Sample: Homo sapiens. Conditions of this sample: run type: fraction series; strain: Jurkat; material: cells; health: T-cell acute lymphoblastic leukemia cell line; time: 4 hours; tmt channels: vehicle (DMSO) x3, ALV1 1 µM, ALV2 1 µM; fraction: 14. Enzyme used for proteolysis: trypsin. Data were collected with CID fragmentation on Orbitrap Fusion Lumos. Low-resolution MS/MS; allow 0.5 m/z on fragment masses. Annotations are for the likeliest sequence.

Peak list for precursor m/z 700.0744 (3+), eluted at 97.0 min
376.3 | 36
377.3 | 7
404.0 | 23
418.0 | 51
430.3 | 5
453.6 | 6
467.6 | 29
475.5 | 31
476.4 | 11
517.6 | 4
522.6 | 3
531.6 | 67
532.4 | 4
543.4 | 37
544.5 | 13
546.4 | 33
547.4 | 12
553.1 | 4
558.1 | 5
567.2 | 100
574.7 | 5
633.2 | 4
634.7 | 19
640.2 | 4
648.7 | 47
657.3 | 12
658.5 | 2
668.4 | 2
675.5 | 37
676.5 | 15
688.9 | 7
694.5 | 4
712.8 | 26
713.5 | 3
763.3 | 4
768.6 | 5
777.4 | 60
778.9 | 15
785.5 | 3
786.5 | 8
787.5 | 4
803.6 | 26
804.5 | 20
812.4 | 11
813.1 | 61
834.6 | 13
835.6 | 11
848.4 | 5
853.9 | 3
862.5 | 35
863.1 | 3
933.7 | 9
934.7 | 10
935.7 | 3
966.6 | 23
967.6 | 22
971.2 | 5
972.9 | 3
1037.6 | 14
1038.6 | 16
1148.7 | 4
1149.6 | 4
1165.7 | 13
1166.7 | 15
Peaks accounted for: y_1 at 376.3, y_1 isotope at 377.3, b_6^2+ at 418.0, b_2 at 430.3, b_7^2+ at 467.6, y_2 at 475.5, y_2 isotope at 476.4, b_8^2+ at 531.6, b_3 at 543.4, b_3 isotope at 544.5, y_3 at 546.4, y_3 isotope at 547.4, b_9^2+ at 567.2, b_10^2+ at 648.7, y_4 at 675.5, y_4 isotope at 676.5, b_11^2+ at 712.8, b_12^2+ at 777.4, y_12^2+ at 778.9, y_5-H2O at 785.5, y_5-NH3 at 786.5, y_5-NH3 isotope at 787.5, y_5 at 803.6, b_13^2+ at 812.4, b_6 at 834.6, b_7 at 933.7, y_6 at 966.6, y_7 at 1037.6, y_8-NH3 at 1148.7, y_8 at 1165.7
Best hit: [TMT6plex]-SLLPGHVQAYQEAVK[TMT6plex]
Estimated confidence: 99%
Monoisotopic mass: 2097.1988 Da
Error: +1.2 ppm
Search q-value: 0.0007
Protein: Adenosine deaminase (ADA, P00813)
Location: 192-206
Species: Homo sapiens
Observed mass: 2097.201 Da
Peptide ends: one end was not made by the enzyme